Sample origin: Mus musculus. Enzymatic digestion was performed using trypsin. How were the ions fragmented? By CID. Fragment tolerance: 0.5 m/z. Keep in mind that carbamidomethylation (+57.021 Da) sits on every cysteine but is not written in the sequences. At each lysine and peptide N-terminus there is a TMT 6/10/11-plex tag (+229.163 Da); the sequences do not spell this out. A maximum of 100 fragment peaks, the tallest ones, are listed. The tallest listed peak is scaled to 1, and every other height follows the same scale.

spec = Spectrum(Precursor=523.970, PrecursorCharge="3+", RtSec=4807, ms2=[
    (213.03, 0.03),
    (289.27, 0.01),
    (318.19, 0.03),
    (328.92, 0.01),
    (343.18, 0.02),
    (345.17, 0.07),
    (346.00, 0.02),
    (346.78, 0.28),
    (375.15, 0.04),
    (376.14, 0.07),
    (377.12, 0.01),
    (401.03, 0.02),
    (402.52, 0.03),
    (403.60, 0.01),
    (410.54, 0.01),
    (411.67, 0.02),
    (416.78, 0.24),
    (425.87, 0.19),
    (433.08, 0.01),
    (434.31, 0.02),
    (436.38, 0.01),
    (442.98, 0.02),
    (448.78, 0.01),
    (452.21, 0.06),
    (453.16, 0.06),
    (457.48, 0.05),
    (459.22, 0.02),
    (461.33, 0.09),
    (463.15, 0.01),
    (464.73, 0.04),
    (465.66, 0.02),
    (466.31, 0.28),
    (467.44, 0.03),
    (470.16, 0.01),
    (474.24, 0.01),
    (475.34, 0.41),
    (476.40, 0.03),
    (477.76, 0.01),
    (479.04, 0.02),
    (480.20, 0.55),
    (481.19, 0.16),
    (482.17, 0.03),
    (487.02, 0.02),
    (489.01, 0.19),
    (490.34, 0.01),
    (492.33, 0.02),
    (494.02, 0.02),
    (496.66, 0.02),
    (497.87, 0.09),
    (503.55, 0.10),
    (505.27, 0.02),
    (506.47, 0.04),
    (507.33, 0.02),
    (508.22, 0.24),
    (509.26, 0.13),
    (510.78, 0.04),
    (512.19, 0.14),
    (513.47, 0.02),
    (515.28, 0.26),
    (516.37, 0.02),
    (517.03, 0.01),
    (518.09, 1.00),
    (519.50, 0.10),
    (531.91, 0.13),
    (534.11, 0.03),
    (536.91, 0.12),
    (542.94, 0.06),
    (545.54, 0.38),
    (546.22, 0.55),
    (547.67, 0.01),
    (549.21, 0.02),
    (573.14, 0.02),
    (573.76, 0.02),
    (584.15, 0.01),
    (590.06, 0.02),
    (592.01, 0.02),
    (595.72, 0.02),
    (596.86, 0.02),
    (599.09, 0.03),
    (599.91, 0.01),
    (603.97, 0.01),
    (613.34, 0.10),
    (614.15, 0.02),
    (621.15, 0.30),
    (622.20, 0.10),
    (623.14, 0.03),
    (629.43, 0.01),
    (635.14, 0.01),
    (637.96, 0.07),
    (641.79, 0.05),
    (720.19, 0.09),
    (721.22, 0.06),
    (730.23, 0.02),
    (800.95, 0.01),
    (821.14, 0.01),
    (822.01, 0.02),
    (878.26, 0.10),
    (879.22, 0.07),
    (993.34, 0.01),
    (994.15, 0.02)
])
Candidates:
1. LHPDGTVLYGLR (99%)
Calculated monoisotopic mass: 1568.8878 Da
Cleavages seen: 8 of 11
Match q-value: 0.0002
Stretches of unproven order: L1-H2, P3-D4, L11-R12
Peak labels: 345.17: y_3; 346.78: b_4^2; 375.15: b_5^2; 416.78: b_6-18^2; 425.87: b_6^2; 452.21: a_2; 466.31: b_7-18^2; 475.34: b_7^2; 480.20: b_2; 481.19: b_2+i; 508.22: y_4; 518.09: precursor-18^3; 531.91: b_8^2; 546.22: y_10^2; 613.34: b_9^2; 621.15: y_5; 622.20: y_5+i; 641.79: b_10^2; 720.19: y_6; 878.26: y_8; 879.22: y_8+i